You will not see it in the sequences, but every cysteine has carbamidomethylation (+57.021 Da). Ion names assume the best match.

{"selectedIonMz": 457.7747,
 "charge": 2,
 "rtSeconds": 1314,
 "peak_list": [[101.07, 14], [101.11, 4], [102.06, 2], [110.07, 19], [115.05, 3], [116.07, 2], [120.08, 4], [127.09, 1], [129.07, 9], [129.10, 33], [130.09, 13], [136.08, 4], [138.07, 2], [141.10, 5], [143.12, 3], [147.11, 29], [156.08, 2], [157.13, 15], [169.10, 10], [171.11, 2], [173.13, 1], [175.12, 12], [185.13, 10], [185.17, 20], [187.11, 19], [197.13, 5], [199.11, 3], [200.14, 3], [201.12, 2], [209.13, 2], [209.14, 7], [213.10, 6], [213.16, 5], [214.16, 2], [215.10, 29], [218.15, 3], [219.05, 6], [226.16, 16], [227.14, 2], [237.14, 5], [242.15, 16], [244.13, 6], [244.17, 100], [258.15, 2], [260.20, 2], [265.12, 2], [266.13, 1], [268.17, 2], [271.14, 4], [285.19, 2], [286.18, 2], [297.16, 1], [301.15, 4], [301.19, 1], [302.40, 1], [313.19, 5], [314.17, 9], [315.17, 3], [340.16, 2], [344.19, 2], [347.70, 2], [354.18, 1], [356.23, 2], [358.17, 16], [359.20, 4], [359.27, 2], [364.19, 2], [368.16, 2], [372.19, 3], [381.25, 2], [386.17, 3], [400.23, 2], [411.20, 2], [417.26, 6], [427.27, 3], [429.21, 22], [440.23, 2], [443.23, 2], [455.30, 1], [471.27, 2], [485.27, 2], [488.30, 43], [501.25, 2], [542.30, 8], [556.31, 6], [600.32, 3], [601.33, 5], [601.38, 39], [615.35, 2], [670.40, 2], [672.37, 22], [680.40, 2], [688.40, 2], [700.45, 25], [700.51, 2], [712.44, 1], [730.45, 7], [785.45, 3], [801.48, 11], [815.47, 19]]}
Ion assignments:
m/z 175.12: y1
m/z 187.11: a2
m/z 215.10: b2
m/z 286.18: a3
m/z 314.17: b3
m/z 400.23: y2-NH3
m/z 417.26: y2
m/z 427.27: internal IAK(gg)
m/z 471.27: y3-NH3
m/z 488.30: y3
m/z 601.38: y4
m/z 700.45: y5
m/z 815.47: y6
First choice: VDVIAK(gg)R
Match confidence: very strong
Alternatives: none close
Mods: a diglycine remnant of ubiquitin on K6 | Cleavages seen: 6 of 6 | Observed mass: 913.535 Da

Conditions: The biological material was derived from Homo sapiens. The sample was digested using trypsin. Peptides were fragmented with HCD and the spectra were recorded on Q Exactive.